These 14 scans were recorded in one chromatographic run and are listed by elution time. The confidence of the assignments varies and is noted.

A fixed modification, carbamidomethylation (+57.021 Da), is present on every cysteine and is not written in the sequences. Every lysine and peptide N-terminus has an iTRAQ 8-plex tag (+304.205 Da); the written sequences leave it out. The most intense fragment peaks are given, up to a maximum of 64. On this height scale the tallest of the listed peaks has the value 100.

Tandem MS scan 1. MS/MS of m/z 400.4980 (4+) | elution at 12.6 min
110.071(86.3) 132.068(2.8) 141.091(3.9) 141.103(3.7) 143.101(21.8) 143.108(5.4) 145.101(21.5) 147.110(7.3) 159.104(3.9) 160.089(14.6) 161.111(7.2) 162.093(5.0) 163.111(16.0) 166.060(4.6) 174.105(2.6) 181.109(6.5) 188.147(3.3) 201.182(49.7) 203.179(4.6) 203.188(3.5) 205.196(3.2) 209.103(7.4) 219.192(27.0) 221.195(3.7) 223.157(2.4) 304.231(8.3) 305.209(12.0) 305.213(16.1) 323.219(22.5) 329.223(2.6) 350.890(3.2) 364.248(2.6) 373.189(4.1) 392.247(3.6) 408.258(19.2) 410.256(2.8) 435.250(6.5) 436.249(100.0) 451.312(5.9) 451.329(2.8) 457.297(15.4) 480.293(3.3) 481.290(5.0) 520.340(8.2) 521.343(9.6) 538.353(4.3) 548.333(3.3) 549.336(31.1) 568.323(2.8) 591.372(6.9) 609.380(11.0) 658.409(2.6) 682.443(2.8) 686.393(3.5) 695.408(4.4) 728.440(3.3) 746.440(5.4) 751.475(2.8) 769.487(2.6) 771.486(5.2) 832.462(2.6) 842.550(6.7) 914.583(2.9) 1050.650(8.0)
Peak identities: none made
Rank 1: no confident match

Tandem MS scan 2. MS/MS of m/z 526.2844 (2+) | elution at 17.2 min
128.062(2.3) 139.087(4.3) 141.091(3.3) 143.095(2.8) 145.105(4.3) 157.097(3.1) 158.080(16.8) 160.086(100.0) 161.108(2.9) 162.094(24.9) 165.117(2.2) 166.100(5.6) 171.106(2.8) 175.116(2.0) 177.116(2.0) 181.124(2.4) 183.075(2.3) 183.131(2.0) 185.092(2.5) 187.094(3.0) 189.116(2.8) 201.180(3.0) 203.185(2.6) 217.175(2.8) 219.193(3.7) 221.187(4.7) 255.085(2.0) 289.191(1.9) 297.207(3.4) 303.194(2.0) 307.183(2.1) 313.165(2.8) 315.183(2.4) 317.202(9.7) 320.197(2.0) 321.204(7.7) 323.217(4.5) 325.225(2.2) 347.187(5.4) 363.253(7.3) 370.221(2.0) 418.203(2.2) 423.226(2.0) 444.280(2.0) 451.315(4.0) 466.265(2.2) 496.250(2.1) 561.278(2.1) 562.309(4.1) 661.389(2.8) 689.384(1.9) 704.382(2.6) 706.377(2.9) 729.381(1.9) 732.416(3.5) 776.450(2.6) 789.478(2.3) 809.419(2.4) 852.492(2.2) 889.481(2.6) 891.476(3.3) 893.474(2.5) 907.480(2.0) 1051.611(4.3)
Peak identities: none made
Rank 1: not identified

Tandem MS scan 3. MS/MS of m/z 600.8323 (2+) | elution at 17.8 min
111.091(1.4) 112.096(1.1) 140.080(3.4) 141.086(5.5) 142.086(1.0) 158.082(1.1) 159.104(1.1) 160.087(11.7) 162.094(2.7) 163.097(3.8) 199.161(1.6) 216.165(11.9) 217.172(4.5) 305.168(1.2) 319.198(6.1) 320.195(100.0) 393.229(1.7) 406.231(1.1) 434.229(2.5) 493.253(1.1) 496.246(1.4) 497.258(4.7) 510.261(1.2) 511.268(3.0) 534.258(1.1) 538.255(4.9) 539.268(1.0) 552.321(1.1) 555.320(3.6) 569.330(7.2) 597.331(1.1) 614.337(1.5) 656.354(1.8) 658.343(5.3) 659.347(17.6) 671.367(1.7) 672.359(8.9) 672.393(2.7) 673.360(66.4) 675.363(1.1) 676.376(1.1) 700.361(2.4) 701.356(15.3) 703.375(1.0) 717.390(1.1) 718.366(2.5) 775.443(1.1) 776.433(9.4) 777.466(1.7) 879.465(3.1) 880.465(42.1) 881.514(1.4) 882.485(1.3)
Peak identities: none made
Rank 1: not identified

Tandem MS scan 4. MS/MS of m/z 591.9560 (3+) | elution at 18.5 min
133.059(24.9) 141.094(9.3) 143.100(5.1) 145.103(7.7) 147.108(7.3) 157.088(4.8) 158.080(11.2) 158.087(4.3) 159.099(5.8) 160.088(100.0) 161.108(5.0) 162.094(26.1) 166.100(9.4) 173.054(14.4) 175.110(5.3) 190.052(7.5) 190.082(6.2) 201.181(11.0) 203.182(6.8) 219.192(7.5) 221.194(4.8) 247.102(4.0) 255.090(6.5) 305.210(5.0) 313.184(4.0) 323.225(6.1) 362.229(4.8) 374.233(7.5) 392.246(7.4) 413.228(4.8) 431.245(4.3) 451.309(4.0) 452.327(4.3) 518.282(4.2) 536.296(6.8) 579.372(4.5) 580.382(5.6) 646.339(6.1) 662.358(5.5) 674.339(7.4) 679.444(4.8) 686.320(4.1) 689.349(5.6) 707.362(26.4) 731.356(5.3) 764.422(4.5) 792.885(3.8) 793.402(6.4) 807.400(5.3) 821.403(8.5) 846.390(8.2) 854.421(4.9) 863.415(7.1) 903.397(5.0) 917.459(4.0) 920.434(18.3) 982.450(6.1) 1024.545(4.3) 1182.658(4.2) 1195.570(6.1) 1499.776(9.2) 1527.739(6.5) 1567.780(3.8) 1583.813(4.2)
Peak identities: none made
Rank 1: no reliable match

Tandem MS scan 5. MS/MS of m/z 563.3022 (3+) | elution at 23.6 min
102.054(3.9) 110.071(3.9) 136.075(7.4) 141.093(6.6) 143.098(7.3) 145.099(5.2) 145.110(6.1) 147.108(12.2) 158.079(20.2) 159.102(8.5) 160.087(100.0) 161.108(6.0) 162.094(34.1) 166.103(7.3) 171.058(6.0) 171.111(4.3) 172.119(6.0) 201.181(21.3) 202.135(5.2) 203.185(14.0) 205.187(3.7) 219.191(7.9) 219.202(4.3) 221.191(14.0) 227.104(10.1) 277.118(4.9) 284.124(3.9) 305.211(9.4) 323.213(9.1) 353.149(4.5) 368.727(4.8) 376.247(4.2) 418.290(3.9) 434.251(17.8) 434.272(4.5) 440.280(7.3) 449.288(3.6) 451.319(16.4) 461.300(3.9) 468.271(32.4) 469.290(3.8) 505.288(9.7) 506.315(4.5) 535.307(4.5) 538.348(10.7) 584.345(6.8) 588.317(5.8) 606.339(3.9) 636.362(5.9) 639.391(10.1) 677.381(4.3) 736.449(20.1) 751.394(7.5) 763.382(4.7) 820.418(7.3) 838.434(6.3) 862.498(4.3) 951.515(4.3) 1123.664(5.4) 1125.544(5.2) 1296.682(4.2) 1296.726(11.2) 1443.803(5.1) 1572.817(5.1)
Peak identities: none made
Rank 1: none found

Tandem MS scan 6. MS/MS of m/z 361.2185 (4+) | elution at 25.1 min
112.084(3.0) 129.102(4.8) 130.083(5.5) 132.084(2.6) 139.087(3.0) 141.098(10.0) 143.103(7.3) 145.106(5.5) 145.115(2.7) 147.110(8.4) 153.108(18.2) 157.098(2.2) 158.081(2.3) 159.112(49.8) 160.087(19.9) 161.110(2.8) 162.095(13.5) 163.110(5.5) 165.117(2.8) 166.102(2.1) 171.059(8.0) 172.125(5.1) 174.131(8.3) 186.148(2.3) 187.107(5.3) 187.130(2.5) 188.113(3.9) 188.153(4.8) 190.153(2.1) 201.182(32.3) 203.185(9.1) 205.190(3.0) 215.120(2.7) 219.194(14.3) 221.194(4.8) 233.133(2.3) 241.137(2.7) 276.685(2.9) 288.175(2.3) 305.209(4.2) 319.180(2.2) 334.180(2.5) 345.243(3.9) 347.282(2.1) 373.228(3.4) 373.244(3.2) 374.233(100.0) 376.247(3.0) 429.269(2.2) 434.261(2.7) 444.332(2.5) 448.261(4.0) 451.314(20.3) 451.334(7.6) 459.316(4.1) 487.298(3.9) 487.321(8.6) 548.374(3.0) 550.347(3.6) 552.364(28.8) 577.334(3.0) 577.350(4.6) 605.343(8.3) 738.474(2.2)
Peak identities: none made
Rank 1: none found

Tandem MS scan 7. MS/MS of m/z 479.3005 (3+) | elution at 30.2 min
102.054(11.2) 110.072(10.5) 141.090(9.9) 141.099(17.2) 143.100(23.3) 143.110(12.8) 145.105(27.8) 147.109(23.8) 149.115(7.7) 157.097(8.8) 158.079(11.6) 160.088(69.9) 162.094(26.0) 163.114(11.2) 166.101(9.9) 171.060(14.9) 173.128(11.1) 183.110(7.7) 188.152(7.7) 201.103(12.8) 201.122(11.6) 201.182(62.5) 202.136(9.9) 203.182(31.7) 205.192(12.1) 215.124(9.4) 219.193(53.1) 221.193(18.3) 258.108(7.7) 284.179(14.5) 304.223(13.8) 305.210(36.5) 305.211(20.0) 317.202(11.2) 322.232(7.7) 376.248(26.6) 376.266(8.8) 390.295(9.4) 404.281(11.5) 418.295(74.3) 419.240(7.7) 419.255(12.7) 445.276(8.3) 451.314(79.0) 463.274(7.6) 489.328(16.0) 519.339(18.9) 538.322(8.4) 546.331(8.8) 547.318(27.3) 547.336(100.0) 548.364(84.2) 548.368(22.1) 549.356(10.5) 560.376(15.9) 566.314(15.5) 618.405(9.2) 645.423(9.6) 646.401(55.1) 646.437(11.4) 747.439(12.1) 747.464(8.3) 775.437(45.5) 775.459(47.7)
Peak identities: y1+ 451.314 | y2+ 548.368 | b1+ 418.295 | b2+ 547.336 | b3+ 646.401 | b4+ 775.437 | a1+ 390.295 | a2+ 519.339 | a3+ 618.405 | E immonium 102.054 | tag ion 305.210
Rank 1: IEVEIPK (confidence 0.85)
Modifications: only the fixed ones
Chemical formula: C52[13C]14H114N14[15N]2O18
Intensity explained: 32%
Residues the ladder does not order: none

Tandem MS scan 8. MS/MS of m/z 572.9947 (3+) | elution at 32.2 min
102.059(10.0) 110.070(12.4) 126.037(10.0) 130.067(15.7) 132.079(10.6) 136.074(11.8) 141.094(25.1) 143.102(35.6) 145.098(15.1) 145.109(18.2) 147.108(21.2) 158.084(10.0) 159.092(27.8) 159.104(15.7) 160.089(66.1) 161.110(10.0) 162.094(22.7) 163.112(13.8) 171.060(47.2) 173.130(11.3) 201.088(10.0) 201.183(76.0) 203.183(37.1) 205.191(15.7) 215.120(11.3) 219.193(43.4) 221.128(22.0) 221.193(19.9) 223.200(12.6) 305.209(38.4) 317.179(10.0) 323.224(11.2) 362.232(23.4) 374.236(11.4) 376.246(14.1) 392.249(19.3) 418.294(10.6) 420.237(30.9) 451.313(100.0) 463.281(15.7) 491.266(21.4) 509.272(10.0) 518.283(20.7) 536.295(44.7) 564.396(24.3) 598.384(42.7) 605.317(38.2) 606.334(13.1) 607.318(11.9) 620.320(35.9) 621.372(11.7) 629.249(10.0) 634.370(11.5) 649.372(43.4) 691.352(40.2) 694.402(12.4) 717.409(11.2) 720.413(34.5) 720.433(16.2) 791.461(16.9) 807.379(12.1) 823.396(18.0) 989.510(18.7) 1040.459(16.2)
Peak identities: none made
Rank 1: no peptide assigned

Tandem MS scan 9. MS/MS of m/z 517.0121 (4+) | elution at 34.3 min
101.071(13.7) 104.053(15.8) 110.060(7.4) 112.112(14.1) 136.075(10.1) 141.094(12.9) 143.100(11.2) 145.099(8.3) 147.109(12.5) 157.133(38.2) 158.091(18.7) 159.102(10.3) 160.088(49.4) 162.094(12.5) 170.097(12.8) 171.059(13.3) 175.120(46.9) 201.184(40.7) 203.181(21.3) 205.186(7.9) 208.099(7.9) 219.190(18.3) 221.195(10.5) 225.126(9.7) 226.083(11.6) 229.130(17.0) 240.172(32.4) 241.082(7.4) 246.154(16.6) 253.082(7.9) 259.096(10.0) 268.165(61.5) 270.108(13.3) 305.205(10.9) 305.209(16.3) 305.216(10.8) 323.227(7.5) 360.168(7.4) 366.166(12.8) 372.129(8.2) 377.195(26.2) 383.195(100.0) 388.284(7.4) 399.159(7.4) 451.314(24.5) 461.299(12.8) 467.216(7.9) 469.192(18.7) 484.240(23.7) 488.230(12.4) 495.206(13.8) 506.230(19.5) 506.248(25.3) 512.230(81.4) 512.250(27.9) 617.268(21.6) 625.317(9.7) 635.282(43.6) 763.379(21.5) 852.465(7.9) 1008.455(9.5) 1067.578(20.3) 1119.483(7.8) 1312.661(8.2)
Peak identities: none made
Rank 1: unknown

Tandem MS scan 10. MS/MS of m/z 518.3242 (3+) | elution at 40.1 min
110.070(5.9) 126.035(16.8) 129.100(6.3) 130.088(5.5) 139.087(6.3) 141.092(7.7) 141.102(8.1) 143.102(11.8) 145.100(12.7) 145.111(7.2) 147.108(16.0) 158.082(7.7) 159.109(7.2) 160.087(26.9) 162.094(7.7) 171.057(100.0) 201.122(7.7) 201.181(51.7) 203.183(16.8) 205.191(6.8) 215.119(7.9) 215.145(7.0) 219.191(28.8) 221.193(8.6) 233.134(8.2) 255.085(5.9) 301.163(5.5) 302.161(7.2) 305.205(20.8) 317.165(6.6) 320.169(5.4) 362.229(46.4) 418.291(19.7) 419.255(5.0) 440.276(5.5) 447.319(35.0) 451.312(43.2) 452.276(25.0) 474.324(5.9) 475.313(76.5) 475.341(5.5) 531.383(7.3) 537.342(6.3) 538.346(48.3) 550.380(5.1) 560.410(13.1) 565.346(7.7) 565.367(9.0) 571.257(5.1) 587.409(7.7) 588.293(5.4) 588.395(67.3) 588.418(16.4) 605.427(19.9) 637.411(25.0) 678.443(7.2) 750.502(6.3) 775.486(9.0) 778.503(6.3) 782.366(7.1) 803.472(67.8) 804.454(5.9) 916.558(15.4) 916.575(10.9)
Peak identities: y1+ 451.312 | y2+ 550.380 | y3+ 637.411 | y4+ 750.502 | y5++ 440.276 | b1+ 362.229 | b4+ 803.472 | b5+ 916.558
Rank 1: GRRELSVK (confidence 0.65) or HIFTLSVK (confidence 0.15)

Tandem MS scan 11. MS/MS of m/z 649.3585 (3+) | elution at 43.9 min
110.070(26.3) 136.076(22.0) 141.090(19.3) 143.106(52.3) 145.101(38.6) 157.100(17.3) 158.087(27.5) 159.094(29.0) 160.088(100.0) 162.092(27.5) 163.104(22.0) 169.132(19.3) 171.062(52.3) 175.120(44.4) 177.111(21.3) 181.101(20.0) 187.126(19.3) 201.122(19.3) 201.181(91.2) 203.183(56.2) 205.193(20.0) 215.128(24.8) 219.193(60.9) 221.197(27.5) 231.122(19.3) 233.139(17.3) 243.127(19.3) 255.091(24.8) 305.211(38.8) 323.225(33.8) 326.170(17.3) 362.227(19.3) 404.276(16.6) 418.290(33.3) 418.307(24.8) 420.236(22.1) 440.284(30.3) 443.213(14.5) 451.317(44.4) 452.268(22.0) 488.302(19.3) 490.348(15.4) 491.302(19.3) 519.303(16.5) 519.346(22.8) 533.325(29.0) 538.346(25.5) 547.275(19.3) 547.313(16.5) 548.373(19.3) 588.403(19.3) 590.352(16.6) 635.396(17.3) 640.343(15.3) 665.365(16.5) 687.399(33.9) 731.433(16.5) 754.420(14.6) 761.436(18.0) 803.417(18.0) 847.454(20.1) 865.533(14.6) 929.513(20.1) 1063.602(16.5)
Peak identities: none made
Rank 1: not identified

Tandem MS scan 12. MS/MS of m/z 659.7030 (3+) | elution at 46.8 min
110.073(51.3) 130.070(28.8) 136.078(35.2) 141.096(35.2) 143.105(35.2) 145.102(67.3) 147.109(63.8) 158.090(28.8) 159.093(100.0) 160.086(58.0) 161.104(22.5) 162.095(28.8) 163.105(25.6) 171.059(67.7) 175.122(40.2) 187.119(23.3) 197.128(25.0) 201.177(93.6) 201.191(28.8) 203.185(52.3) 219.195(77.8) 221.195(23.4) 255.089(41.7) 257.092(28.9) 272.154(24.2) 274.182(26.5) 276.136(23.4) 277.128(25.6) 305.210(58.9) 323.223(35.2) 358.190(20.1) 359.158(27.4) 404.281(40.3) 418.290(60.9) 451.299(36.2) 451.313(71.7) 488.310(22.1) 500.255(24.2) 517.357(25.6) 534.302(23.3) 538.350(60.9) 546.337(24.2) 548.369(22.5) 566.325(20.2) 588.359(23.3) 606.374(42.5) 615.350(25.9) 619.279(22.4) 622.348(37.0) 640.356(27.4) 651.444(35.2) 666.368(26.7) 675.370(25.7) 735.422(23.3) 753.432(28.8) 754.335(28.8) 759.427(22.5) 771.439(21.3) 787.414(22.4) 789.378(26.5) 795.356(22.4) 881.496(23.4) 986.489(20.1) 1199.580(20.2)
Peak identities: none made
Rank 1: not identified

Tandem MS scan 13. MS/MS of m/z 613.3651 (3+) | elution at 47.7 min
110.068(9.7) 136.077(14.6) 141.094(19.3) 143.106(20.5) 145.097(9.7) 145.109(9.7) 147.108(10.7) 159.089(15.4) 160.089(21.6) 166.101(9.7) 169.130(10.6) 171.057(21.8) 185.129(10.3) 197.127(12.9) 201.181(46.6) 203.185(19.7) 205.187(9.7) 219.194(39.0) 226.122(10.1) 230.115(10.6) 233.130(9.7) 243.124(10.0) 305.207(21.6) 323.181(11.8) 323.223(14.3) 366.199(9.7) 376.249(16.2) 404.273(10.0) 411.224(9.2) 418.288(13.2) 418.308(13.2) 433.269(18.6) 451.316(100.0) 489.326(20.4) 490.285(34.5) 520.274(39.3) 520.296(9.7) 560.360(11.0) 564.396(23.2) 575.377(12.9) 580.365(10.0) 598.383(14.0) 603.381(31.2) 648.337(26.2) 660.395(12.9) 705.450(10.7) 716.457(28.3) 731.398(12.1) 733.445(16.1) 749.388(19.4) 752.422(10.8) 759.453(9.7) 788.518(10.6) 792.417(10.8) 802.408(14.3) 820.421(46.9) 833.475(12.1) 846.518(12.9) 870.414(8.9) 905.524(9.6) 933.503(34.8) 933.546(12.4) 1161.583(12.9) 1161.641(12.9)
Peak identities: none made
Rank 1: unassigned

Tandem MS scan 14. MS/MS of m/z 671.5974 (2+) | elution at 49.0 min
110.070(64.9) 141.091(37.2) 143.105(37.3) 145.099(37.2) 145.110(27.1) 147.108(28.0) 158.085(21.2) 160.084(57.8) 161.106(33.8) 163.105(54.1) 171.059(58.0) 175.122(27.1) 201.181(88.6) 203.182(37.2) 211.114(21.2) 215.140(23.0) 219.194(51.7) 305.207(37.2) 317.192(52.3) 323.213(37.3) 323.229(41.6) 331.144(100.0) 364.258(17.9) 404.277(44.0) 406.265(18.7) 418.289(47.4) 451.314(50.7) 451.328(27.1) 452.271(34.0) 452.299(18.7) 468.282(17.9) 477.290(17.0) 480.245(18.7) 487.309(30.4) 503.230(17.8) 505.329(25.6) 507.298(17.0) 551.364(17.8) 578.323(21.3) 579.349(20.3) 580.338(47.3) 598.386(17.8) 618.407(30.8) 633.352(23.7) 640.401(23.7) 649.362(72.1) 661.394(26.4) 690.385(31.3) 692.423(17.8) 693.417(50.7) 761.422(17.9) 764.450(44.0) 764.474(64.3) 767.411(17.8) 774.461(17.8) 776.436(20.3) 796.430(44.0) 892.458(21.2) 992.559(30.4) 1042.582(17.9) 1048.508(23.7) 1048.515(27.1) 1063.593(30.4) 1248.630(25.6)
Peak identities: none made
Rank 1: none found

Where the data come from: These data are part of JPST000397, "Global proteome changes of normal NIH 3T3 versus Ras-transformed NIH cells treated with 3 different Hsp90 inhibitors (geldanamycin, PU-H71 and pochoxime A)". Species sampled: Mus musculus. Recorded for this sample: material: cultured fibroblast cells; time: 24 h treatment; medium: DMEM with 10% fetal bovine serum; mixed in run: normal NIH-3T3 and Ras-transformed NIH-3T3 cells treated with vehicle (DMSO), geldanamycin, PU-H71 or pochoxime A. Digestion enzyme: trypsin. The experiment used TripleTOF 5600 as its mass spectrometer.